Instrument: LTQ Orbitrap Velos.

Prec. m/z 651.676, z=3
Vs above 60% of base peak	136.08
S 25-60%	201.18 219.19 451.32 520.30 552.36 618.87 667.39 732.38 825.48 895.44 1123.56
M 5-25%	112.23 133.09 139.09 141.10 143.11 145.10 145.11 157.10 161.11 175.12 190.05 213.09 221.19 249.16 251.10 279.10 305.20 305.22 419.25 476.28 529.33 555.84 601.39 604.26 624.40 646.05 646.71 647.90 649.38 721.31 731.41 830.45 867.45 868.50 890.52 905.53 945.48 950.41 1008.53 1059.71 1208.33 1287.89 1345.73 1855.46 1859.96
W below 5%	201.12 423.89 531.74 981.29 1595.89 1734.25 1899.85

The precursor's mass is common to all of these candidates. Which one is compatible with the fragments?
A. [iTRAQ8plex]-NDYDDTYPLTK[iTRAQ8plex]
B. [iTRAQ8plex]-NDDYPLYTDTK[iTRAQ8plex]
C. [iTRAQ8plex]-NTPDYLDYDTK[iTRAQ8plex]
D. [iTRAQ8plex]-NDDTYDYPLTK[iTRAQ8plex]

Answer C: [iTRAQ8plex]-NTPDYLDYDTK[iTRAQ8plex]. b and y ions matched to peaks: 3 for A, 4 for B, 11 for C and 3 for D.

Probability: 99%
Peak labels:
m/z 136.08: imm Y
m/z 732.38: b4
m/z 895.44: b5
m/z 451.32: y1
m/z 552.36: y2
m/z 667.39: y3
m/z 520.30: b2
m/z 1123.56: b7
m/z 419.25: b1
m/z 945.48: y5
m/z 251.10: DY-CO internal
m/z 830.45: y4
m/z 1008.53: b6
m/z 213.09: PD internal
m/z 279.10: DY internal
m/z 604.26: PDYLD internal
m/z 867.45: a5
m/z 649.38: y3-H2O
m/z 305.22: intact tag